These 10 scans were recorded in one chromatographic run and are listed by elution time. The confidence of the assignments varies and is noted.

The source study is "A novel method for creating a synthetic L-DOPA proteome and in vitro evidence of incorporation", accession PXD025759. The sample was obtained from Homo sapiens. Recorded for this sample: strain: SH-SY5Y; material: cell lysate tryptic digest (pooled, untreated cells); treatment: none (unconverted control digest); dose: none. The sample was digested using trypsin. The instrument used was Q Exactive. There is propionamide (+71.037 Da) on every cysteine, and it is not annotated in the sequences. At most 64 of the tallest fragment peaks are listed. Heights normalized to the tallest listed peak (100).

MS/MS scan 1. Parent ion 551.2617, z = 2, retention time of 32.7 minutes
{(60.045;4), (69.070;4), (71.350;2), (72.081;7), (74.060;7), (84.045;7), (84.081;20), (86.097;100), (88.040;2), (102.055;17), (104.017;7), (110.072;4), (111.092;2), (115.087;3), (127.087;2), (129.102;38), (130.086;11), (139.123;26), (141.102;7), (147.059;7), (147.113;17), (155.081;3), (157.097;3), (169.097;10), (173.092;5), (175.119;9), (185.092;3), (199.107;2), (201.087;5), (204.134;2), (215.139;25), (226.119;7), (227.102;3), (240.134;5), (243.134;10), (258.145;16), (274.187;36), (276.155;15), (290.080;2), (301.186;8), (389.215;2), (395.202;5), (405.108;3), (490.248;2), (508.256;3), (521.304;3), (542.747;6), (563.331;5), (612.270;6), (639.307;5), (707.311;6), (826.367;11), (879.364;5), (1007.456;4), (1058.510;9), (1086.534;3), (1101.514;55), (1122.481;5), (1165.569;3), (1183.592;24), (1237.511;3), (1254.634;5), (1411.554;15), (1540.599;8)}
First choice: none found
Precursor neutral mass: 1100.509 Da

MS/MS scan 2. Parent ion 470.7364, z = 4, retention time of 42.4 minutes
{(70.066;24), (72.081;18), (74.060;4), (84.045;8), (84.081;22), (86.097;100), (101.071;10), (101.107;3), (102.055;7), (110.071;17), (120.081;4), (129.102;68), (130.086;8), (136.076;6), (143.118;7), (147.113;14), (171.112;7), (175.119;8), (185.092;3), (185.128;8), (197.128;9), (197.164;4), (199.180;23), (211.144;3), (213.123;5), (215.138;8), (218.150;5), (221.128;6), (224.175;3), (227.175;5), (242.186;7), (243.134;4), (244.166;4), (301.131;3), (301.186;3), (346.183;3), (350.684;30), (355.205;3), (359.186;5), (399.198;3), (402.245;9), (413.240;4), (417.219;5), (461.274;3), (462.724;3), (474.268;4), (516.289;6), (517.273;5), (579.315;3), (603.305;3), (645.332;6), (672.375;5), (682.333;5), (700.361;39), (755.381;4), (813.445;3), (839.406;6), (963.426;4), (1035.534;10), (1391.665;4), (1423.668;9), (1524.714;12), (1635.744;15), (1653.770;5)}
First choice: LLETTDRPDGHQN(deam)NLR
How sure: high
Calculated mass: 1878.9184 Da; Precursor neutral mass: 1878.916 Da
Annotated peaks: y(1) +R 175.119, y(3) +NL 402.245, y(4) +N(deam) 517.273, y(5) +Q 645.332, y(7) +GH 839.406, y(12) 1423.668, y(13) +T 1524.714, y(14) +E 1653.770, b(2) +LL 227.175, b(12)(2+) 682.333, y(14)-H2O 1635.744, a(2) 199.180, imm(P) 70.066, imm(T) 74.060, imm(E-H2O) 84.045, imm(L/I) 86.097, imm(Q) 101.071, imm(E) 102.055, imm(H) 110.071

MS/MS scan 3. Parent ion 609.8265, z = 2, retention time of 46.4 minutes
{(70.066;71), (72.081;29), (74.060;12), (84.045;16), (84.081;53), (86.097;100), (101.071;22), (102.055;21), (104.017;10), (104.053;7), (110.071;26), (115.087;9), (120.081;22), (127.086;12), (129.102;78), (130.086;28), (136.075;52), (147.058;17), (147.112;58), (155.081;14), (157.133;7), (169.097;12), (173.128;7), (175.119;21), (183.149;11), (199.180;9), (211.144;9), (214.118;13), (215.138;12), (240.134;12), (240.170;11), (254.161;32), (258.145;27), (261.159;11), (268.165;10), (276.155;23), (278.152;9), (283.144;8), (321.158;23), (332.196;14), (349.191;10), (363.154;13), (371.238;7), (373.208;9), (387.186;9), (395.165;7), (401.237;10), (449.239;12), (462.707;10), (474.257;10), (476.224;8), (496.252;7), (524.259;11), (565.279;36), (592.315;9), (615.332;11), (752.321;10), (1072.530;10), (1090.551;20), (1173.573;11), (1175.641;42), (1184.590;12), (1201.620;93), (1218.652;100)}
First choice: (carb)-RFEKPLEEK
How sure: low
Precursor neutral mass: 1217.638 Da
Annotated peaks: y(1) +K 147.112, y(2) +E 276.155, y(5) +PLE 615.332, b(3) +(carb)-RFE 476.224, y(1)-H2O 129.102, y(1)-NH3 130.086, y(2)-H2O 258.145, y(3)-H2O 387.186, p 1218.652, imm(P) 70.066, imm(E-H2O) 84.045, imm(K-NH3) 84.081, imm(L/I) 86.097, imm(E) 102.055, imm(F) 120.081

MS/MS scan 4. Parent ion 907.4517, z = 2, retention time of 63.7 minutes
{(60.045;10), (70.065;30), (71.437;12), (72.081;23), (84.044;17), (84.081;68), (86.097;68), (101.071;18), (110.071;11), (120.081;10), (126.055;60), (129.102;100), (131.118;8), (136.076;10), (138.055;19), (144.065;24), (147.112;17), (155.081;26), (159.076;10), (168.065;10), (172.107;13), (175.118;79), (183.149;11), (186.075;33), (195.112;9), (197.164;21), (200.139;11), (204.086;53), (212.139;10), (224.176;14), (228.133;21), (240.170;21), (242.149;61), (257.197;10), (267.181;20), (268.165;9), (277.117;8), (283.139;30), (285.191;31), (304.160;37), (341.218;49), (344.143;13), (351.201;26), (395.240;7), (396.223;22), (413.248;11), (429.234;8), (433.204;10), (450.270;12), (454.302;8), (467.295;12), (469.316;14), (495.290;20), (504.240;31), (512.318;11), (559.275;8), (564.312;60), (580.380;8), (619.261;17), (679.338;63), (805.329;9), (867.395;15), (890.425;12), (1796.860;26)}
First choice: (carb)-KIQVLQQQADDAEER
How sure: low
Precursor neutral mass: 1812.889 Da
Annotated peaks: y(1) +R 175.118, y(2) +E 304.160, y(3) +E 433.204, y(4) +A 504.240, y(5) +D 619.261, y(7) +AD 805.329, b(1) +(carb)-K 172.107, b(2) +I 285.191, b(3) +Q 413.248, b(4) +V 512.318, b(2)-H2O 267.181, b(2)-NH3 268.165, b(3)-H2O 395.240, b(3)-NH3 396.223, b(4)-NH3 495.290, a(2) 257.197, int. IQV 341.218, int. IQVL 454.302, imm(V) 72.081, imm(E-H2O) 84.044, imm(K-NH3) 84.081, imm(L/I) 86.097, imm(Q) 101.071

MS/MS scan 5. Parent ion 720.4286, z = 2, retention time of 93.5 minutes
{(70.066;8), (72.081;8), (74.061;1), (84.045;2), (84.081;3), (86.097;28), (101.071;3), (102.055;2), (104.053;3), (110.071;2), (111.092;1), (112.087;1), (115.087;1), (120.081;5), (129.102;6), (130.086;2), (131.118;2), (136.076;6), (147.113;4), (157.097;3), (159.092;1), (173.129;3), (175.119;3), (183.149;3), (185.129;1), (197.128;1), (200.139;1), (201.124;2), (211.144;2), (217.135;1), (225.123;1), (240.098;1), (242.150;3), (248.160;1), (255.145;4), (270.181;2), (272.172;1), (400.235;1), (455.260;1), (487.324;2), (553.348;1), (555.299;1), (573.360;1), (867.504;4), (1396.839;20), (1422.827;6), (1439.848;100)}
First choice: (carb)-ILFRPVASQLPR
How sure: low
Precursor neutral mass: 1438.843 Da
Annotated peaks: y(1) +R 175.119, y(2) +P 272.172, y(8) 867.504, b(1) +(carb)-I 157.097, b(2) +L 270.181, y(2)-NH3 255.145, a(1) 129.102, p 1439.848, imm(P) 70.066, imm(V) 72.081, imm(Q-NH3) 84.045, imm(L/I) 86.097, imm(Q) 101.071, imm(R-NH3) 112.087, imm(F) 120.081

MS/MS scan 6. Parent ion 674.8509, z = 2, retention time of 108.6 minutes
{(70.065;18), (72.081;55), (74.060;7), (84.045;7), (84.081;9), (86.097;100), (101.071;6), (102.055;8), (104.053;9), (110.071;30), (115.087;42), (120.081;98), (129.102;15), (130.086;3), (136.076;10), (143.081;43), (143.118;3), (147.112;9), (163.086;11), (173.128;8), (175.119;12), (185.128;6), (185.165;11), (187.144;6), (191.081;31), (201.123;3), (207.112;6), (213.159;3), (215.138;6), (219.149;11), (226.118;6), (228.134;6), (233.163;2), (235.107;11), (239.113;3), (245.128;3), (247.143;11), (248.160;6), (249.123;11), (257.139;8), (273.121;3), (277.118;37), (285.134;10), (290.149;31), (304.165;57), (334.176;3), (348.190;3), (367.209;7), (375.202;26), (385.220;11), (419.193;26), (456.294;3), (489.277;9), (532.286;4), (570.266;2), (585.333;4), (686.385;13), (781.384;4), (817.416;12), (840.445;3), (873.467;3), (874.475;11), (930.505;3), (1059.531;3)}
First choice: (carb)-VFELMTSLHTK
How sure: high
Calculated mass: 1347.6857 Da; Precursor neutral mass: 1347.687 Da
Annotated peaks: y(1) +K 147.112, y(2) +T 248.160, y(3) +H 385.220, y(5) +SL 585.333, y(6) +T 686.385, y(7) +M 817.416, y(8) +L 930.505, y(9) +E 1059.531, b(1) +(carb)-V 143.081, b(2) +F 290.149, b(3) +E 419.193, b(4) +L 532.286, y(1)-H2O 129.102, y(1)-NH3 130.086, y(3)-H2O 367.209, a(1) 115.087, int. SL-CO 173.128, int. SL 201.123, int. HT 239.113, int. FE-CO 249.123, int. FE 277.118, imm(V) 72.081, imm(T) 74.060, imm(E-H2O) 84.045, imm(K-NH3) 84.081, imm(L/I) 86.097, imm(E) 102.055, imm(M) 104.053, imm(H) 110.071, imm(F) 120.081

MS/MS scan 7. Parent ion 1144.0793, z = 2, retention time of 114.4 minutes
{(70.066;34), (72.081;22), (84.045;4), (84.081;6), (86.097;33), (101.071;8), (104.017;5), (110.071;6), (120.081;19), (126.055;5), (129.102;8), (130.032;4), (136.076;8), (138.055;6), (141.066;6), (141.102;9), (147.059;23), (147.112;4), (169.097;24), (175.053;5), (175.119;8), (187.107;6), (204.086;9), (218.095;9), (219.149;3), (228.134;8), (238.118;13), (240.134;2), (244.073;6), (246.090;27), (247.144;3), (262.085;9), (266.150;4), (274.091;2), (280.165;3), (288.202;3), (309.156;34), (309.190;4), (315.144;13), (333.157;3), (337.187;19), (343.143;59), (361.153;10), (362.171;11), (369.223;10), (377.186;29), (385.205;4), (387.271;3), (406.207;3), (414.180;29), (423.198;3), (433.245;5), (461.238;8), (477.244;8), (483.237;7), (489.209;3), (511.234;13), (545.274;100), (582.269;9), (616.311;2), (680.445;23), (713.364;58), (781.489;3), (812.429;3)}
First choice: FVDVLGLEEESLGSVPAPACAL
How sure: high
Calculated mass: 2286.1454 Da; Precursor neutral mass: 2286.144 Da
Annotated peaks: y(3) +CAL 377.186, y(5) +PA 545.274, y(6) +A 616.311, y(7) +P 713.364, y(8) +V 812.429, b(2) +FV 247.144, b(3) +D 362.171, b(4) +V 461.238, a(2) 219.149, a(4) 433.245, int. APA 240.134, int. PAP 266.150, int. PAPA 337.187, int. PAC 343.143, int. DVLG 385.205, int. APAC 414.180, int. PAPAC 511.234, int. PAPACA 582.269, imm(P) 70.066, imm(V) 72.081, imm(E-H2O) 84.045, imm(L/I) 86.097, imm(F) 120.081

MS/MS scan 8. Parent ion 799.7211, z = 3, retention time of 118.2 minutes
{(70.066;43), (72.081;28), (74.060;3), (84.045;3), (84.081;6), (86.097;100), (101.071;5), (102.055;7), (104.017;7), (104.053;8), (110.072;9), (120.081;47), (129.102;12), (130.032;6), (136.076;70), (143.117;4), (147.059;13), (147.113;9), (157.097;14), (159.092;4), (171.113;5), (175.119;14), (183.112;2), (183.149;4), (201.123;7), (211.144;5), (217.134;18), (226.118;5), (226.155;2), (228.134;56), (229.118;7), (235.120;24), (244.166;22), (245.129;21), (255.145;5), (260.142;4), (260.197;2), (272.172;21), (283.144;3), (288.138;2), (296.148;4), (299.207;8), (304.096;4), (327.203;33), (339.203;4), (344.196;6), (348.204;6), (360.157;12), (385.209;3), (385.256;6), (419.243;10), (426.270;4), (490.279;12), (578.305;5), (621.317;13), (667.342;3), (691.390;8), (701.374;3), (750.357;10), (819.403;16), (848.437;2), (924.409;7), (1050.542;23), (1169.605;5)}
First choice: PFVPHIPFDFYLCEMAFPR
How sure: very high
Calculated mass: 2396.1486 Da; Precursor neutral mass: 2396.141 Da
Annotated peaks: y(1) +R 175.119, y(2) +P 272.172, y(3) +F 419.243, y(4) +A 490.279, y(5) +M 621.317, y(6) +E 750.357, y(7) +C 924.409, b(2) +PF 245.129, b(3) +V 344.196, b(5) +PH 578.305, b(6) +I 691.390, b(9) +PFD 1050.542, y(2)-NH3 255.145, a(2) 217.134, int. IP-CO 183.149, int. IP 211.144, int. PH 235.120, int. LC-CO 260.142, int. LC 288.138, int. CE 304.096, int. PHI 348.204, int. PFD 360.157, imm(P) 70.066, imm(V) 72.081, imm(E-H2O) 84.045, imm(L/I) 86.097, imm(E) 102.055, imm(M) 104.053, imm(H) 110.072, imm(F) 120.081, imm(Y) 136.076

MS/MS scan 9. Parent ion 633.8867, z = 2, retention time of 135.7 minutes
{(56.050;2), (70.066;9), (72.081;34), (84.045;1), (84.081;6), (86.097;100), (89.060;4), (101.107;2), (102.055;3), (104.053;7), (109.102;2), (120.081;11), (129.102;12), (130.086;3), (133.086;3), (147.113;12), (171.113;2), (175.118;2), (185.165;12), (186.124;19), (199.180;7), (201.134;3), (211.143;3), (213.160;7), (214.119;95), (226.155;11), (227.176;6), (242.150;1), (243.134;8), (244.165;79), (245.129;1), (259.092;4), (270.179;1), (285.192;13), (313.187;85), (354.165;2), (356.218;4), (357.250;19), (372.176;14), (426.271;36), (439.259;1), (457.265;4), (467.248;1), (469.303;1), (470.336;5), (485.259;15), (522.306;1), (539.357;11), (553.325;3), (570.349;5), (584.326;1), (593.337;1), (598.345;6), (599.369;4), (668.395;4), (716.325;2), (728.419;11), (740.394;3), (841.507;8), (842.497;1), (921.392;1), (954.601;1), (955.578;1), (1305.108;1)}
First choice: (carb)-GIVLLEELLPK
How sure: high
Calculated mass: 1265.7595 Da; Precursor neutral mass: 1265.759 Da
Annotated peaks: y(1) +K 147.113, y(2) +P 244.165, y(3) +L 357.250, y(4) +L 470.336, y(6) +EE 728.419, y(7) +L 841.507, b(2) +(carb)-GI 214.119, b(3) +V 313.187, b(4) +L 426.271, b(5) +L 539.357, b(6) +E 668.395, y(1)-H2O 129.102, y(1)-NH3 130.086, y(2)-H2O 226.155, a(2) 186.124, a(3) 285.192, int. IV-CO 185.165, int. LL-CO 199.180, int. LP 211.143, int. IV 213.160, int. LL 227.176, int. LE 243.134, int. EE 259.092, int. LEE-H2O 354.165, int. LLE 356.218, int. LEE 372.176, int. LLEE 485.259, imm(P) 70.066, imm(V) 72.081, imm(E-H2O) 84.045, imm(K-NH3) 84.081, imm(L/I) 86.097, imm(K) 101.107, imm(E) 102.055

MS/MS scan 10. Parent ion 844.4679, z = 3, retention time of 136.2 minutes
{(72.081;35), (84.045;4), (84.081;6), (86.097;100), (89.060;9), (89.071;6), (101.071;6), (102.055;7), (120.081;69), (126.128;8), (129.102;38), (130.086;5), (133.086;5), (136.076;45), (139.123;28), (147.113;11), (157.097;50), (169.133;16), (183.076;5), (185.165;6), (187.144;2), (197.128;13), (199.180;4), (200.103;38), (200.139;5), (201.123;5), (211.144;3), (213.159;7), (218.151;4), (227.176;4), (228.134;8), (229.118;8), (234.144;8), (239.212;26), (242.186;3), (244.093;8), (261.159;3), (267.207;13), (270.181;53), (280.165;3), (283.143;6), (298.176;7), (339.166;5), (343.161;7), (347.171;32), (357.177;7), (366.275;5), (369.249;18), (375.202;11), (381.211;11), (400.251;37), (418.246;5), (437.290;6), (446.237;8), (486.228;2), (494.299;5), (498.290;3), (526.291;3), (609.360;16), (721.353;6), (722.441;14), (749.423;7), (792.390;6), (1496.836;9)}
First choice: (carb)-IIVENLFYPVTLDVLHQIFSK
How sure: low
Precursor neutral mass: 2530.382 Da
Annotated peaks: y(1) +K 147.113, y(2) +S 234.144, y(3) +F 381.211, y(4) +I 494.299, y(13) 1496.836, b(1) +(carb)-I 157.097, b(2) +I 270.181, b(3) +V 369.249, b(4) +E 498.290, y(1)-NH3 130.086, a(1) 129.102, a(2) 242.186, int. PV-CO 169.133, int. IV-CO 185.165, int. PV 197.128, int. NL-CO 200.139, int. VT 201.123, int. IV 213.159, int. NL 228.134, int. VE 229.118, int. EN 244.093, int. LF 261.159, int. PVT-H2O 280.165, int. PVT 298.176, int. ENL-H2O 339.166, int. VEN 343.161, int. ENL 357.177, int. NLF 375.202, imm(V) 72.081, imm(E-H2O) 84.045, imm(K-NH3) 84.081, imm(L/I) 86.097, imm(Q) 101.071, imm(E) 102.055, imm(F) 120.081, imm(Y) 136.076